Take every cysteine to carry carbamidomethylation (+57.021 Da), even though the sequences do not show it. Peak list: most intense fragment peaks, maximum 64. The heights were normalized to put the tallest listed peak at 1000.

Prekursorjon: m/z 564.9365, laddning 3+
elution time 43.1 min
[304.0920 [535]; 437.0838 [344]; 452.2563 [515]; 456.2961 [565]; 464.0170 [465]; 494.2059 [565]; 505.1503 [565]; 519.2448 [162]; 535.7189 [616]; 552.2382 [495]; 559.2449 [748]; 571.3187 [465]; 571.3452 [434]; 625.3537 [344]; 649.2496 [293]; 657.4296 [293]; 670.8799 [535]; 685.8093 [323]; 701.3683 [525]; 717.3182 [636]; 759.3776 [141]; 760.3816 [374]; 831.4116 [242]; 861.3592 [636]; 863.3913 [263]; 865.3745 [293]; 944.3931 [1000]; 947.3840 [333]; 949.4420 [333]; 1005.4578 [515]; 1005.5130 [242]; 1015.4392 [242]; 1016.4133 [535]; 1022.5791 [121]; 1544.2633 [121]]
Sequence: GADFTEIEAGMDPALR - highly likely, 90%
Modifications: none
Error: +3.1 ppm
Explained intensity: 10%
Backbone bonds with an ion: 4 of 15
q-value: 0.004
Protein match: Glutaredoxin (CCNA_00872, A0A0H3C4T7)
Location: 26-41
Organism: Caulobacter vibrioides
Observed mass: 1691.788 Da
Peak assignments: y(4)+ at 456.30 | y(5)+ at 571.32 | b(8)+ at 863.39 | y(7)+ at 759.38

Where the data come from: The sample analysed here came from Caulobacter vibrioides NA1000. Experimental condition: strain: NA1000; medium: PYE. Protease for the digest: trypsin. MS instrument: timsTOF Pro.